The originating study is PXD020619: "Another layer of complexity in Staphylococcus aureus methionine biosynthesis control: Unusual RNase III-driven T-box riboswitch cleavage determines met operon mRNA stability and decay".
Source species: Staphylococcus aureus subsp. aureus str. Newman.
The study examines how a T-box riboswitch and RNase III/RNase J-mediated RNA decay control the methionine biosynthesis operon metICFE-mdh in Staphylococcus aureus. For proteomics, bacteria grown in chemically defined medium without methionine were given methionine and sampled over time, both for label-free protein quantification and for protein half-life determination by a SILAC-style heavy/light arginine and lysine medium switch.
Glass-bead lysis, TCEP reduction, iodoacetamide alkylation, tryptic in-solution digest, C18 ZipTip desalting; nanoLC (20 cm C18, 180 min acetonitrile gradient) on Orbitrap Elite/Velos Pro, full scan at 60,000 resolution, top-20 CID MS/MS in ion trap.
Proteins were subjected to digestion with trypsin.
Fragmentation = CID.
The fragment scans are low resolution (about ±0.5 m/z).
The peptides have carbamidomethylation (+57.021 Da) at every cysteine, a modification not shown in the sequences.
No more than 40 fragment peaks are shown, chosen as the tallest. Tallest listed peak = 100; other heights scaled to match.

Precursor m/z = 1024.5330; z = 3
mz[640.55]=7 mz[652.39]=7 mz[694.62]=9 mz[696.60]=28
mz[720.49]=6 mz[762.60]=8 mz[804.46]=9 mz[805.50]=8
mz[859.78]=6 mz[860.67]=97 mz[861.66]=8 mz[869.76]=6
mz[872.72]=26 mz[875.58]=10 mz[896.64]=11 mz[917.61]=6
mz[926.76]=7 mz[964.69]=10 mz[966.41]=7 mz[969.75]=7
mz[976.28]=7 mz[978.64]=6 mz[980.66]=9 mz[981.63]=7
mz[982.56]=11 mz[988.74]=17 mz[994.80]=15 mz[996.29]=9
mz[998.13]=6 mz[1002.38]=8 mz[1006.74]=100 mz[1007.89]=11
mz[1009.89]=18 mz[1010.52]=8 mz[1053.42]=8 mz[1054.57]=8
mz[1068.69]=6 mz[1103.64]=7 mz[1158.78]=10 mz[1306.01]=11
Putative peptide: AVENVNEIIAPEIIEGEFSVLDQVSIDK via the M+1 peak
Confidence: long shot
Neutral mass: 3070.577 Da (M+1 peak)
Labelled peaks: y18++ 1009.89, b9 982.56, y16++ 896.64, y7 804.46, b10 1053.42, y10 1103.64, y8 917.61, b20-H2O++ 1068.69